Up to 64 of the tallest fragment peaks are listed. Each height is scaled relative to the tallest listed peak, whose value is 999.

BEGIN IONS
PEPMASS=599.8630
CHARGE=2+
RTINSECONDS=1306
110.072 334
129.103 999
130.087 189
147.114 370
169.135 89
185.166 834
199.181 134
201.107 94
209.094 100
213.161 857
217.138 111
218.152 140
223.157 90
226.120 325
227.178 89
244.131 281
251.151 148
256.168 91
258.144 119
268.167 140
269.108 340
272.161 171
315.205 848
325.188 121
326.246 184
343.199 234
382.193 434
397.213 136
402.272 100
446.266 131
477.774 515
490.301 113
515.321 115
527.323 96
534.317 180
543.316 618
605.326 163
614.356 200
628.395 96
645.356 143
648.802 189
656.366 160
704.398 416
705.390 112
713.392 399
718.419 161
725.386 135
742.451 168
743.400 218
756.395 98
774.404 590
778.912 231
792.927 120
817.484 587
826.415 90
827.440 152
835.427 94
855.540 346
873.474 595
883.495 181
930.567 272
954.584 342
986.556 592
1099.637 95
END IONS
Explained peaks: 147.114 y1 +K; 402.272 y4 +GVV; 645.356 y6 +QD; 774.404 y7 +E; 873.474 y8 +V; 986.556 y9 +L; 1099.637 y10 +L; 213.161 b2 +VL; 326.246 b3 +L; 129.103 y1-H2O; 130.087 y1-NH3; 756.395 y7-H2O; 185.166 a2; 256.168 internal-GVV
Suggested sequence: VLLVEQDGVVK
Chance of being right: 0.99
Formula: C54H95N13O17 | Theoretical neutral mass: 1197.6969 Da | Matched intensity: 34% | Bonds covered: 7 of 10 | Source protein: Large ribosomal subunit protein bL21 (rplU, A0A8S0WKJ6) | Protein positions: 38-48 | Measured neutral mass: 1197.711 Da | Residues whose order the peaks leave open: Q6-D7, G8-V10
Likely interfering peptide: DKVLNISIPAK/2 at m/z 599.37, with 218.152 y2; 244.131 b2; 315.205 y3; 343.199 b3; 515.321 y5; 742.451 y7; 855.540 y8

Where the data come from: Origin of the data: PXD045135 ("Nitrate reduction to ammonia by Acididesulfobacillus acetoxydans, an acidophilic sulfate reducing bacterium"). The biological source of the sample is Acididesulfobacillus acetoxydans. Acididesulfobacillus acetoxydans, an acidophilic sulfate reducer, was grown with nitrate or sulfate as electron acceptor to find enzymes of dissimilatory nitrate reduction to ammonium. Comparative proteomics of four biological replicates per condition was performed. The proteins were cleaved with trypsin. Instrument: Orbitrap Exploris 480; fragmentation: HCD.